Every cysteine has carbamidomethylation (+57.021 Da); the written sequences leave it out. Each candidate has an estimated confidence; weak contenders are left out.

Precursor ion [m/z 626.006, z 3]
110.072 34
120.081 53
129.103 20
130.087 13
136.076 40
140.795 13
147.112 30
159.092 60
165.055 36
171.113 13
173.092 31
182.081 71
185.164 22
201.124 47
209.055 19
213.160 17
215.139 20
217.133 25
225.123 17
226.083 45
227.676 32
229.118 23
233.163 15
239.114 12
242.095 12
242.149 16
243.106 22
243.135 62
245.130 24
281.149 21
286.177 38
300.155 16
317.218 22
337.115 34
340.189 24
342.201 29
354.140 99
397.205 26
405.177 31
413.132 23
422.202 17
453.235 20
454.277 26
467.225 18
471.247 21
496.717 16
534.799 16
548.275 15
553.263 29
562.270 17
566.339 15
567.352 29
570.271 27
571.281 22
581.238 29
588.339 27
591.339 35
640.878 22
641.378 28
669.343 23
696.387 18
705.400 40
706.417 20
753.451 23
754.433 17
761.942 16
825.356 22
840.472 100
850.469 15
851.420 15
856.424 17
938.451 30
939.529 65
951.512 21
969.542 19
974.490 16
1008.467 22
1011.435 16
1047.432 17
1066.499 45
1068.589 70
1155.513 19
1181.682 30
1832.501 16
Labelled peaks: 147.112 y1 +K, 317.218 y3 +GL, 454.277 y4 +H, 567.352 y5 +L, 753.451 y6 +W, 840.472 y7 +S, 939.529 y8 +V, 1068.589 y9 +E, 534.799 y9++, 1181.682 y10 +L, 591.339 y10++, 640.878 y11++ +V, 705.400 y12++ +E, 761.942 y13++ +L, 226.083 b2 +(-18.01)-EN, 354.140 b3 +Q, 467.225 b4 +L, 129.103 y1-H2O, 130.087 y1-NH3, 696.387 y12-H2O++, 209.055 b2-NH3, 337.115 b3-NH3, 342.201 int. LEV, 471.247 int. EVLE, 110.072 imm(H), 159.092 imm(W), 641.378 y11++ 13C
Potential peptides:
#1 (-18.01)-ENQLEVLEVSWLHGLK: 0.75
Neutral mass: 1874.996 Da

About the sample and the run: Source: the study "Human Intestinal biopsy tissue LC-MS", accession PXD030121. Sample origin: Homo sapiens. Sample details: material: colon biopsy tissue; clinical group: severe ulcerative colitis; treatment: none (no infliximab history). The protease used was trypsin. Acquisition details: instrument Orbitrap Exploris 480, fragmentation HCD.